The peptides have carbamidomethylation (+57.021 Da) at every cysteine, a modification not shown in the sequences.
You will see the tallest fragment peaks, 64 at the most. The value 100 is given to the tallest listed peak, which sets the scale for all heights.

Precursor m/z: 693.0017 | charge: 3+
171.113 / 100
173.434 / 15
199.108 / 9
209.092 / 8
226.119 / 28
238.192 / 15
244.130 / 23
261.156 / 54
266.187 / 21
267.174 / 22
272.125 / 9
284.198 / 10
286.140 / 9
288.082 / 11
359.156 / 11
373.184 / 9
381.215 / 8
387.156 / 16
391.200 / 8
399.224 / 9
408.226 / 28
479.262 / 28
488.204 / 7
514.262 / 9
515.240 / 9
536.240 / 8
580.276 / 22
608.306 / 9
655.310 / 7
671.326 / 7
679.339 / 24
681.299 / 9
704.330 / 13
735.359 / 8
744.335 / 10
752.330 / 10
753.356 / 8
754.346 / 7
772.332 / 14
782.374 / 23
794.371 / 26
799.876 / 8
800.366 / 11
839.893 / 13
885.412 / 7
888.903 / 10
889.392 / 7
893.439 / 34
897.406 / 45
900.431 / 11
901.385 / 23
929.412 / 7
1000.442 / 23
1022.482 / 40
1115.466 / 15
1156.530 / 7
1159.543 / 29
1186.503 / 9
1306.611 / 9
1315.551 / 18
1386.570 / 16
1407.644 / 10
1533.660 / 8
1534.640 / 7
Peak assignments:
* 244.130 = y_2-NH3
* 261.156 = y_2
* 272.125 = int(AEA)
* 286.140 = int(VDA)
* 391.200 = y_3-NH3
* 408.226 = y_3
* 479.262 = y_4
* 514.262 = b_4
* 580.276 = y_10++
* 608.306 = y_5
* 679.339 = y_6
* 704.330 = y_12++
* 735.359 = b_13++
* 782.374 = y_14++
* 794.371 = y_7
* 799.876 = b_14++
* 893.439 = y_8
* 900.431 = b_16-NH3++
* 1022.482 = y_9
* 1159.543 = y_10
* 1306.611 = y_11
* 1407.644 = y_12
Interpretation: [Carbamyl]-LKDNGVTFHEVDAEAFNK, 80%

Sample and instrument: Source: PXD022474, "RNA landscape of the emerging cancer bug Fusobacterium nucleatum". This one is from Fusobacterium nucleatum subsp. nucleatum ATCC 23726. Sample details: strain: ATCC 23726. The digesting enzyme was trypsin. Run on Orbitrap Fusion, fragmented with HCD.